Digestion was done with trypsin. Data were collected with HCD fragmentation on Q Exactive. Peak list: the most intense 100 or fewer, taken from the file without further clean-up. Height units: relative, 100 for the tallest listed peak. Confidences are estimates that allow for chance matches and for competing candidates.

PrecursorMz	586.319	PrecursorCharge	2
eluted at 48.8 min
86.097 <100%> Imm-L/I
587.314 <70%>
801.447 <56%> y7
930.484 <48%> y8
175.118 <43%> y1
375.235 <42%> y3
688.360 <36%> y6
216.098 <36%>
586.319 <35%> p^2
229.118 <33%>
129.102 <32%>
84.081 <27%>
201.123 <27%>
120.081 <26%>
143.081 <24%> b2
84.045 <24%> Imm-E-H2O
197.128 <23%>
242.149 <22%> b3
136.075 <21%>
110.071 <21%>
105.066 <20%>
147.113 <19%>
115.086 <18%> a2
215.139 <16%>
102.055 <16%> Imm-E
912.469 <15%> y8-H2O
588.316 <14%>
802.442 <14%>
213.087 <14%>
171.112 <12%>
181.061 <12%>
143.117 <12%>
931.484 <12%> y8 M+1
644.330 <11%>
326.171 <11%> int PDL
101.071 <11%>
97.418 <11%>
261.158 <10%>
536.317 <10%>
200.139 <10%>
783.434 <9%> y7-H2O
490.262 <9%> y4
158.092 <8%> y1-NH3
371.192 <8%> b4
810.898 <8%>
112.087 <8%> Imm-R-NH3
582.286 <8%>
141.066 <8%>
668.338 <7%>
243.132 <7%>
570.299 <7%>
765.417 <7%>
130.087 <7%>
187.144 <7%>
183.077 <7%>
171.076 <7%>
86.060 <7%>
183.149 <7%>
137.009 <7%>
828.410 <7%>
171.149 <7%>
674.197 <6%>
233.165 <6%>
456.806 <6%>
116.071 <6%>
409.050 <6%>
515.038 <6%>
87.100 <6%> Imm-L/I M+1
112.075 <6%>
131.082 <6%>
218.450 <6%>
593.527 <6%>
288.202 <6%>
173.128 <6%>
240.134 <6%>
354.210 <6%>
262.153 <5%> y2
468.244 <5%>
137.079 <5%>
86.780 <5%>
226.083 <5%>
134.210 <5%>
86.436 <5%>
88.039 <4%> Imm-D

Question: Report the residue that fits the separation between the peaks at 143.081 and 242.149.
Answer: The observed gap, 99.068, agrees with the residue mass of valine (V), 99.068.

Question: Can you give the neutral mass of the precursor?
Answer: It is 1170.623 Da, since (m/z − 1.00728) × 2 gives that value.

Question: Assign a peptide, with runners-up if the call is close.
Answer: AAVELTPDLSR [near certain]

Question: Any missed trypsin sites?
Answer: No, none.

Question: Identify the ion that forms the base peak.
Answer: Ion: Imm-L/I. m/z: 86.097. Corresponds to the immonium ion of leucine or isoleucine.